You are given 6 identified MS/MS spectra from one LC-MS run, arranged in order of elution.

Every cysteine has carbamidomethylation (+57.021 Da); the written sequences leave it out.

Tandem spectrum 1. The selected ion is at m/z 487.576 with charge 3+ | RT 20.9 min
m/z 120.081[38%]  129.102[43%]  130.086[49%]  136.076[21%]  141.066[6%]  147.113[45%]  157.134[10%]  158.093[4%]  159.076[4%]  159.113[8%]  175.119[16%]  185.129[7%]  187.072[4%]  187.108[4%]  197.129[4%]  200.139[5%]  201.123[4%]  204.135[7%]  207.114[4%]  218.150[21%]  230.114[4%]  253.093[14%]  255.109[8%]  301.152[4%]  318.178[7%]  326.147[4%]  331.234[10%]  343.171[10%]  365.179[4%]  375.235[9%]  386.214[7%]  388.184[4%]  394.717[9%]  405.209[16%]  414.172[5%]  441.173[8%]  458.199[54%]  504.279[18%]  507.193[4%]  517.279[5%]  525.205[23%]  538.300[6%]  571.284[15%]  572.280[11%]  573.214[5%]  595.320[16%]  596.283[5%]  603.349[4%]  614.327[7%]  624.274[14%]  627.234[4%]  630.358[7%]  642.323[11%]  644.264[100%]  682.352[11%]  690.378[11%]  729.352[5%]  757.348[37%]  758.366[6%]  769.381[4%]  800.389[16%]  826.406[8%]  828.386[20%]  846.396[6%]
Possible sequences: {"DHSGQVFSVVSNGK": "99%"}
Interpreted peaks:
m/z 120.081[38%][immonium F]  129.102[43%][y1-H2O]  130.086[49%][y1-NH3]  136.076[21%][none]  141.066[6%][none]  147.113[45%][y1]  157.134[10%][none]  158.093[4%][none]  159.076[4%][none]  159.113[8%][none]  175.119[16%][none]  185.129[7%][none]  187.072[4%][none]  187.108[4%][y2-NH3]  197.129[4%][none]  200.139[5%][none]  201.123[4%][none]  204.135[7%][y2]  207.114[4%][none]  218.150[21%][none]  230.114[4%][none]  253.093[14%][b2]  255.109[8%][none]  301.152[4%][y3-NH3]  318.178[7%][y3]  326.147[4%][none]  331.234[10%][none]  343.171[10%][none]  365.179[4%][none]  375.235[9%][none]  386.214[7%][none]  388.184[4%][y4-NH3]  394.717[9%][none]  405.209[16%][y4]  414.172[5%][none]  441.173[8%][none]  458.199[54%][none]  504.279[18%][y5]  507.193[4%][b5-H2O]  517.279[5%][none]  525.205[23%][b5]  538.300[6%][none]  571.284[15%][none]  572.280[11%][b11 2+]  573.214[5%][none]  595.320[16%][none]  596.283[5%][a6]  603.349[4%][y6]  614.327[7%][none]  624.274[14%][b6]  627.234[4%][none]  630.358[7%][none]  642.323[11%][none]  644.264[100%][none]  682.352[11%][none]  690.378[11%][y7]  729.352[5%][none]  757.348[37%][none]  758.366[6%][none]  769.381[4%][none]  800.389[16%][none]  826.406[8%][none]  828.386[20%][none]  846.396[6%][none]

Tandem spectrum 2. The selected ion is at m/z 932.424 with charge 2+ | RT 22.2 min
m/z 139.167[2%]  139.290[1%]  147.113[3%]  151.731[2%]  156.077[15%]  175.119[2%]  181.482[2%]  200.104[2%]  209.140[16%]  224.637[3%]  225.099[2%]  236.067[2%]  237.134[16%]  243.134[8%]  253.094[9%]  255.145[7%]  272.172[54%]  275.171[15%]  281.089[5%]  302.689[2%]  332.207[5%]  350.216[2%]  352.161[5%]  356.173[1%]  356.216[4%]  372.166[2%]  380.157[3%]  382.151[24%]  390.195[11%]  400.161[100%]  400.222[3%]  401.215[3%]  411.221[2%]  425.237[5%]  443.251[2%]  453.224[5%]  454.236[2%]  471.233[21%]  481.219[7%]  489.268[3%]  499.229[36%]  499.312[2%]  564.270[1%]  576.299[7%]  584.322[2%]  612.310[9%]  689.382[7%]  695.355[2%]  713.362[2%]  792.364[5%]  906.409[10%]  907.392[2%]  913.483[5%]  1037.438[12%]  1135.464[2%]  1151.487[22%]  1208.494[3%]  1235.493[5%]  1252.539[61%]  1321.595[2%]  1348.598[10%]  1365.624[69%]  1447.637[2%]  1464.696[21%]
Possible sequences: {"FDHVITNMNNNYEPR": "99%"}
Interpreted peaks:
m/z 139.167[2%][none]  139.290[1%][none]  147.113[3%][none]  151.731[2%][none]  156.077[15%][none]  175.119[2%][y1]  181.482[2%][none]  200.104[2%][none]  209.140[16%][internal HV-CO]  224.637[3%][none]  225.099[2%][internal DH-CO]  236.067[2%][none]  237.134[16%][internal HV]  243.134[8%][none]  253.094[9%][internal DH]  255.145[7%][y2-NH3]  272.172[54%][y2]  275.171[15%][none]  281.089[5%][none]  302.689[2%][none]  332.207[5%][none]  350.216[2%][internal HVI]  352.161[5%][internal DHV]  356.173[1%][none]  356.216[4%][none]  372.166[2%][a3]  380.157[3%][none]  382.151[24%][b3-H2O]  390.195[11%][none]  400.161[100%][b3]  400.222[3%][none]  401.215[3%][y3]  411.221[2%][none]  425.237[5%][none]  443.251[2%][none]  453.224[5%][none]  454.236[2%][none]  471.233[21%][a4]  481.219[7%][b4-H2O]  489.268[3%][none]  499.229[36%][b4]  499.312[2%][none]  564.270[1%][none]  576.299[7%][none]  584.322[2%][a5]  612.310[9%][b5]  689.382[7%][none]  695.355[2%][b6-H2O]  713.362[2%][b6]  792.364[5%][y6]  906.409[10%][y7]  907.392[2%][none]  913.483[5%][none]  1037.438[12%][y8]  1135.464[2%][none]  1151.487[22%][y9]  1208.494[3%][none]  1235.493[5%][none]  1252.539[61%][y10]  1321.595[2%][none]  1348.598[10%][y11-NH3]  1365.624[69%][y11]  1447.637[2%][none]  1464.696[21%][y12]

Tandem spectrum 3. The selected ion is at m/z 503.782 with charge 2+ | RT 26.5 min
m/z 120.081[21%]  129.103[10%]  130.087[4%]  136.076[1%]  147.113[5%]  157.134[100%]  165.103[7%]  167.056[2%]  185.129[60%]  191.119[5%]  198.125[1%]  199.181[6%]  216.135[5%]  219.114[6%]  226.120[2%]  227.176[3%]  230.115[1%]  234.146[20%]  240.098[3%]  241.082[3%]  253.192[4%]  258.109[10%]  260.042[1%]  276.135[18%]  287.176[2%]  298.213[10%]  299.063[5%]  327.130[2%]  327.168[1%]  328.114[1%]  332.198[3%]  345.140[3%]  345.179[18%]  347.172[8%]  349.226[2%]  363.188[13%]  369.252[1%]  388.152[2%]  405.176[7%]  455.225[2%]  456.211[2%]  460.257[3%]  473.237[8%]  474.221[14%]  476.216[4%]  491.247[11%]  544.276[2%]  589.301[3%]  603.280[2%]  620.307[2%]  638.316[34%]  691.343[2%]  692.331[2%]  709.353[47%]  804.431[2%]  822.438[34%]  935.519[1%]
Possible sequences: {"ALLAFQESK": "99%"}
Interpreted peaks:
m/z 120.081[21%][immonium F]  129.103[10%][y1-H2O]  130.087[4%][y1-NH3]  136.076[1%][none]  147.113[5%][y1]  157.134[100%][a2]  165.103[7%][none]  167.056[2%][none]  185.129[60%][b2]  191.119[5%][internal AF-CO]  198.125[1%][none]  199.181[6%][internal LL-CO]  216.135[5%][y2-H2O]  219.114[6%][internal AF]  226.120[2%][none]  227.176[3%][internal LL]  230.115[1%][internal QE-CO]  234.146[20%][y2]  240.098[3%][internal QE-H2O]  241.082[3%][none]  253.192[4%][none]  258.109[10%][internal QE]  260.042[1%][none]  276.135[18%][internal FQ]  287.176[2%][none]  298.213[10%][b3]  299.063[5%][none]  327.130[2%][internal QES-H2O]  327.168[1%][none]  328.114[1%][none]  332.198[3%][internal LAF]  345.140[3%][internal QES]  345.179[18%][y3-H2O]  347.172[8%][internal AFQ]  349.226[2%][none]  363.188[13%][y3]  369.252[1%][b4]  388.152[2%][none]  405.176[7%][internal FQE]  455.225[2%][none]  456.211[2%][none]  460.257[3%][internal LAFQ]  473.237[8%][y4-H2O]  474.221[14%][y4-NH3]  476.216[4%][internal AFQE]  491.247[11%][y4]  544.276[2%][none]  589.301[3%][none]  603.280[2%][none]  620.307[2%][y5-H2O]  638.316[34%][y5]  691.343[2%][y6-H2O]  692.331[2%][y6-NH3]  709.353[47%][y6]  804.431[2%][y7-H2O]  822.438[34%][y7]  935.519[1%][y8]

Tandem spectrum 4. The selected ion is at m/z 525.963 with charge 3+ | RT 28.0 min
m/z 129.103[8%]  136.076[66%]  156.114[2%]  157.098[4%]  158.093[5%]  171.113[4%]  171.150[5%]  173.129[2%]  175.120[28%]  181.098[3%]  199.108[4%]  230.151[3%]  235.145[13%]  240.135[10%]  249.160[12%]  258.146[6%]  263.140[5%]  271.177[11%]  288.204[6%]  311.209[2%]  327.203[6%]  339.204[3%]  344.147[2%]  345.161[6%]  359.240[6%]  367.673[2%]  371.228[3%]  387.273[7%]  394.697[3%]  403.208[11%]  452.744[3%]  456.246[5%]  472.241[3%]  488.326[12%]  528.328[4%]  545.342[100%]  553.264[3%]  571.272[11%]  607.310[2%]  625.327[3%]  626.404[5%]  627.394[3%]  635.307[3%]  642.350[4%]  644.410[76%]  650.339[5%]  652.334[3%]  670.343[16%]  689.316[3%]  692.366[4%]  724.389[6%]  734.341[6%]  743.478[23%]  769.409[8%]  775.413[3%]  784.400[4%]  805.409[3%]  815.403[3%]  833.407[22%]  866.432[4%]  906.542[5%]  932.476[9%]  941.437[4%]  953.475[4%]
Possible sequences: {"PTKEDVYVVGTVLR": "90%"}
Interpreted peaks:
m/z 129.103[8%][internal VG-CO]  136.076[66%][immonium Y]  156.114[2%][none]  157.098[4%][internal VG]  158.093[5%][y1-NH3]  171.113[4%][a2]  171.150[5%][none]  173.129[2%][none]  175.120[28%][y1]  181.098[3%][b2-H2O]  199.108[4%][b2]  230.151[3%][internal TK]  235.145[13%][internal VY-CO]  240.135[10%][internal KE-H2O]  249.160[12%][none]  258.146[6%][internal KE]  263.140[5%][internal VY]  271.177[11%][y2-NH3]  288.204[6%][y2]  311.209[2%][none]  327.203[6%][b3]  339.204[3%][none]  344.147[2%][internal EDV]  345.161[6%][none]  359.240[6%][none]  367.673[2%][none]  371.228[3%][internal GTVL]  387.273[7%][y3]  394.697[3%][none]  403.208[11%][none]  452.744[3%][none]  456.246[5%][b4]  472.241[3%][internal KEDV]  488.326[12%][none]  528.328[4%][none]  545.342[100%][y5]  553.264[3%][b5-H2O]  571.272[11%][b5]  607.310[2%][none]  625.327[3%][none]  626.404[5%][y6-H2O]  627.394[3%][none]  635.307[3%][none]  642.350[4%][a6]  644.410[76%][y6]  650.339[5%][none]  652.334[3%][b6-H2O]  670.343[16%][b6]  689.316[3%][none]  692.366[4%][none]  724.389[6%][none]  734.341[6%][none]  743.478[23%][y7]  769.409[8%][none]  775.413[3%][none]  784.400[4%][none]  805.409[3%][a7]  815.403[3%][b7-H2O]  833.407[22%][b7]  866.432[4%][none]  906.542[5%][y8]  932.476[9%][b8]  941.437[4%][none]  953.475[4%][none]

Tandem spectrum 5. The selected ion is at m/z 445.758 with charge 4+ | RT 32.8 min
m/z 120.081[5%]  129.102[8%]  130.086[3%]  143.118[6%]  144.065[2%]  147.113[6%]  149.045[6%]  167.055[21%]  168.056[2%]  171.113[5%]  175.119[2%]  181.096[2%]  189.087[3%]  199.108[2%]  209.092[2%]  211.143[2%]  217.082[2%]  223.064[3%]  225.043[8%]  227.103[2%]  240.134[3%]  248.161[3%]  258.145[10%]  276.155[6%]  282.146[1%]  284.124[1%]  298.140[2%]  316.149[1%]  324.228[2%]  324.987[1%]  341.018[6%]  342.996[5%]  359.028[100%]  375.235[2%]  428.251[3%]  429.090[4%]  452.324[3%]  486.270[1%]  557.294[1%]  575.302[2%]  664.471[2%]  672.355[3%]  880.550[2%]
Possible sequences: {"DTVIKPLLVEPEGLEK": "90%"}
Interpreted peaks:
m/z 120.081[5%][none]  129.102[8%][y1-H2O]  130.086[3%][y1-NH3]  143.118[6%][none]  144.065[2%][none]  147.113[6%][y1]  149.045[6%][none]  167.055[21%][none]  168.056[2%][none]  171.113[5%][none]  175.119[2%][none]  181.096[2%][none]  189.087[3%][a2]  199.108[2%][none]  209.092[2%][none]  211.143[2%][none]  217.082[2%][b2]  223.064[3%][none]  225.043[8%][none]  227.103[2%][none]  240.134[3%][none]  248.161[3%][none]  258.145[10%][y2-H2O]  276.155[6%][y2]  282.146[1%][none]  284.124[1%][none]  298.140[2%][b3-H2O]  316.149[1%][b3]  324.228[2%][none]  324.987[1%][none]  341.018[6%][none]  342.996[5%][none]  359.028[100%][none]  375.235[2%][b7-H2O 2+]  428.251[3%][y4-H2O]  429.090[4%][none]  452.324[3%][none]  486.270[1%][none]  557.294[1%][y5-H2O]  575.302[2%][y5]  664.471[2%][none]  672.355[3%][y6]  880.550[2%][b8]

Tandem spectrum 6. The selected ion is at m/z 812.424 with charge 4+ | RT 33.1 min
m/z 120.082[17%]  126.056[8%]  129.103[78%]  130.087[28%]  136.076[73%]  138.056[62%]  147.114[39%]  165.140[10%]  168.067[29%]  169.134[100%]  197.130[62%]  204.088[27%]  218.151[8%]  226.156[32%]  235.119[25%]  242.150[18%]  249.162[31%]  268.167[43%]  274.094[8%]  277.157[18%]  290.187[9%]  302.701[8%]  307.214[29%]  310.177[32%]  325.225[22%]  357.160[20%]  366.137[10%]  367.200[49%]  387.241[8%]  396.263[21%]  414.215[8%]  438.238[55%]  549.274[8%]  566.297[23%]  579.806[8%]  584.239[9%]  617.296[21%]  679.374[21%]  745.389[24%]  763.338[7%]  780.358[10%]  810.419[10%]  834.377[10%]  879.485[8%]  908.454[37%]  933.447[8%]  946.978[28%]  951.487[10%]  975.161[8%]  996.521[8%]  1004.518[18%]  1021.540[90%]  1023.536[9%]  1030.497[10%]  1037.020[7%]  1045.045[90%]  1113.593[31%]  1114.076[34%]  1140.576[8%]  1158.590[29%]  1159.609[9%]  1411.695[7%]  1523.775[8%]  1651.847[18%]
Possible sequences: {"KPVAFSDYIHPVCLPDRETAASLLQAGYK": "98%"}
Interpreted peaks:
m/z 120.082[17%][immonium F]  126.056[8%][none]  129.103[78%][y1-H2O]  130.087[28%][y1-NH3]  136.076[73%][immonium Y]  138.056[62%][none]  147.114[39%][y1]  165.140[10%][none]  168.067[29%][none]  169.134[100%][internal PV-CO]  197.130[62%][internal PV]  204.088[27%][none]  218.151[8%][none]  226.156[32%][b2]  235.119[25%][internal HP]  242.150[18%][internal LQ]  249.162[31%][internal YI-CO]  268.167[43%][internal PVA]  274.094[8%][none]  277.157[18%][internal YI]  290.187[9%][none]  302.701[8%][none]  307.214[29%][b3-H2O]  310.177[32%][y2]  325.225[22%][b3]  357.160[20%][internal PVC]  366.137[10%][none]  367.200[49%][y3]  387.241[8%][none]  396.263[21%][b4]  414.215[8%][internal YIH]  438.238[55%][y4]  549.274[8%][y5-NH3]  566.297[23%][y5]  579.806[8%][b10 2+]  584.239[9%][none]  617.296[21%][internal PVAFSD]  679.374[21%][y6]  745.389[24%][b7]  763.338[7%][none]  780.358[10%][none]  810.419[10%][y15 2+]  834.377[10%][none]  879.485[8%][y8]  908.454[37%][b8]  933.447[8%][none]  946.978[28%][y17 2+]  951.487[10%][none]  975.161[8%][none]  996.521[8%][y18 2+]  1004.518[18%][b9-NH3]  1021.540[90%][b9]  1023.536[9%][none]  1030.497[10%][none]  1037.020[7%][none]  1045.045[90%][y19 2+]  1113.593[31%][none]  1114.076[34%][none]  1140.576[8%][b10-H2O]  1158.590[29%][b10]  1159.609[9%][none]  1411.695[7%][none]  1523.775[8%][none]  1651.847[18%][none]

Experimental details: In terms of species, the sample is from Homo sapiens. Sample conditions: material: serum; clinical group: HLA-conferred type 1 diabetes risk. Cleaved with trypsin. Fragment spectra were generated by HCD and measured on Q Exactive HF.